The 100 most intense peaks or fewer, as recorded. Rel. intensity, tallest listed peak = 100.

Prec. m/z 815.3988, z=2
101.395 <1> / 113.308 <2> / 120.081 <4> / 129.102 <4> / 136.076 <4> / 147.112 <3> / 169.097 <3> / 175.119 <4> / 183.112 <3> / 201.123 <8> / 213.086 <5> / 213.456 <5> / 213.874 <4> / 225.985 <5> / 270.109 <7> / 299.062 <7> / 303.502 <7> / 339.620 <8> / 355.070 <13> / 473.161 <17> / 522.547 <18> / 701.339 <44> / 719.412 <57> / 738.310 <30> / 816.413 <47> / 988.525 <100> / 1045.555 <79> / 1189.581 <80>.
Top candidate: DLPDGSGPGDLGGLFGR
ID confidence: high
Mods: none
Calculated monoisotopic mass: 1628.7794 Da
Precursor mass error: +2.2 ppm
Share of listed intensity explained: 68%
Bonds covered: 6 of 16
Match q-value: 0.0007
Neutral mass: 1628.783 Da
Stretches of unproven order: D1-L2, P3-D4, G5-S6, P8-D10, L11-G16
Annotation:
  988.525 y10
  1189.581 y13
  1045.555 y11
  719.412 y7
  701.339 y15(2+)
  201.123 a2
  270.109 int PDG
  213.086 int PD
  175.119 y1
  120.081 imm F

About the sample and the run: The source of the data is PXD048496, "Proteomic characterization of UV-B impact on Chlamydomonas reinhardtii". The sample material stems from Chlamydomonas reinhardtii. Conditions of this sample: material: cells, membrane-enriched pellet; treatment: control (UV-B blocked); time: 16 h; medium: High Salt Medium. Proteins were subjected to digestion with trypsin. For these measurements the instrument was Q Exactive HF.